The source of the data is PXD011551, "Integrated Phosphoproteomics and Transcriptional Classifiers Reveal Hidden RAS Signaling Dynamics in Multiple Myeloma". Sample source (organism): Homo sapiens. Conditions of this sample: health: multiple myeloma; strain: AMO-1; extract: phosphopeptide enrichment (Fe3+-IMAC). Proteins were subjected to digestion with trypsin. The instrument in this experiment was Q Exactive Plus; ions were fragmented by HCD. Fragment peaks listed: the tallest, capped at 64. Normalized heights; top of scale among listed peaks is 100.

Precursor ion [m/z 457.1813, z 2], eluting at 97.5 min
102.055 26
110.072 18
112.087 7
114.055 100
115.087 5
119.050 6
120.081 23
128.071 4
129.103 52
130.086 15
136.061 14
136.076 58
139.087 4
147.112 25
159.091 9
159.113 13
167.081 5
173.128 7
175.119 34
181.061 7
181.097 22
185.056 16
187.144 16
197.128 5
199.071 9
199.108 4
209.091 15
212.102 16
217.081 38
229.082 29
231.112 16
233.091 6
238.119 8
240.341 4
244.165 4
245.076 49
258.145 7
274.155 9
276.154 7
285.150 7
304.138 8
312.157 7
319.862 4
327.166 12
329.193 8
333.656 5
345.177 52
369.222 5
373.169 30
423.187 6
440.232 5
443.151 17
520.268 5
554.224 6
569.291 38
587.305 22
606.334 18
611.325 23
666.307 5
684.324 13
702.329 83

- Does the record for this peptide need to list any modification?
  Yes, modified as follows: acetylation on the N-terminus and phosphorylation on S5.

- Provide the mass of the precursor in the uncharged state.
  Result 912.348 Da; calc: (m/z − 1.00728) × 2.

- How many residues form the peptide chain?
  Length: 7 residues.

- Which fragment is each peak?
  147.112 y1; 276.154 y2; 443.151 y3; 114.055 b1; 229.082 b2; 129.103 y1-H2O; 130.086 y1-NH3; 258.145 y2-H2O; 345.177 y3-H3PO4; 587.305 y5-H3PO4; 702.329 y6-H3PO4; 102.055 immonium E

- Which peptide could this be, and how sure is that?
  (ac)-ADELS(ph)EK (near certain)

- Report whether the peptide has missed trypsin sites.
  No.

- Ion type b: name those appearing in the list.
  b1 and b2.

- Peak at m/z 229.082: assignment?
  m/z 229.082 = b2; the first 2 residues (AD), charge 1+.

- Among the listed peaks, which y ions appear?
  y1, y2 and y3.